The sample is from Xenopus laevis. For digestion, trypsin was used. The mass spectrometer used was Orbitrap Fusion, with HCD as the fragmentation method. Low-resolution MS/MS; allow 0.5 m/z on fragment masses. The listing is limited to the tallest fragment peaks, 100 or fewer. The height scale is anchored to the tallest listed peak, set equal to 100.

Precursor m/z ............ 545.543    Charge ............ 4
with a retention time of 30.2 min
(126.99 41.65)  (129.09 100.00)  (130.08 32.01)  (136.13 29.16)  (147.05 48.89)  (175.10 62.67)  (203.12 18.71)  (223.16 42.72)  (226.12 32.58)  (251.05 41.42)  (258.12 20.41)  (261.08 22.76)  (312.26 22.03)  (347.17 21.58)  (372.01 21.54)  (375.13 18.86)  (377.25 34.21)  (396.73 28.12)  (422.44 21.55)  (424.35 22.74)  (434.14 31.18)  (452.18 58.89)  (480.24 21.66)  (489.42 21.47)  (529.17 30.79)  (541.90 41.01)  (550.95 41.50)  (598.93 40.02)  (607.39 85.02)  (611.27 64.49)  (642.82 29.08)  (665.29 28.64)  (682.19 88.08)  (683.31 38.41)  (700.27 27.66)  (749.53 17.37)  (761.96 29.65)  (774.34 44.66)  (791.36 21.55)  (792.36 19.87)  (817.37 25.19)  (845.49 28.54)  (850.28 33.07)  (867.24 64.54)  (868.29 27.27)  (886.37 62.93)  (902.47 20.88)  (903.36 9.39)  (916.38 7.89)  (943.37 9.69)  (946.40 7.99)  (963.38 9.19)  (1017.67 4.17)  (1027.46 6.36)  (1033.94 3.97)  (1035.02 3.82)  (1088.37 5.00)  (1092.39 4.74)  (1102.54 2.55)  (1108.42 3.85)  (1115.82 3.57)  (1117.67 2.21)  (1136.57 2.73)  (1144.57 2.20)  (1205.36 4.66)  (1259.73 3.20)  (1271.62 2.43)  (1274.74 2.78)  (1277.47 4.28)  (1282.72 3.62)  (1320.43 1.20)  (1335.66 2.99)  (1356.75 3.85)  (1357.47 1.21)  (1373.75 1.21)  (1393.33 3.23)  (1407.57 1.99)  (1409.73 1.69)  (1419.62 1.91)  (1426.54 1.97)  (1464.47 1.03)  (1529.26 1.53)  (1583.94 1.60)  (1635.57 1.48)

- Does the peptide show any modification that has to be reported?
  None.

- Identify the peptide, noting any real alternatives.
  #1 HINSPPQKPTLVGQASFTEK 0.99

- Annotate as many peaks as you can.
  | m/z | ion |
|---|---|
| 147.05 | y1 +K |
| 377.25 | y3 +TE |
| 611.27 | y5 +SF |
| 682.19 | y6 +A |
| 867.24 | y8 +GQ |
| 251.05 | b2 +HI |
| 452.18 | b4 +NS |
| 774.34 | b7 +PPQ |
| 902.47 | b8 +K |
| 550.95 | b10++ +PT |
| 607.39 | b11++ +L |
| 749.53 | b14++ +VGQ |
| 129.09 | y1-H2O |
| 258.12 | y2-H2O |
| 665.29 | y6-NH3 |
| 347.17 | b3-H2O |
| 541.90 | b10-H2O++ |
| 943.37 | b18-H2O++ |
| 223.16 | a2 |
| 434.14 | b4-H2O or y8++ |
| 683.31 | y6 isotope |
| 868.29 | y8 isotope |
| 903.36 | b8 isotope |

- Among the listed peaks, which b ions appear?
  b2, b4, b7, b8, b10, b11 and b14.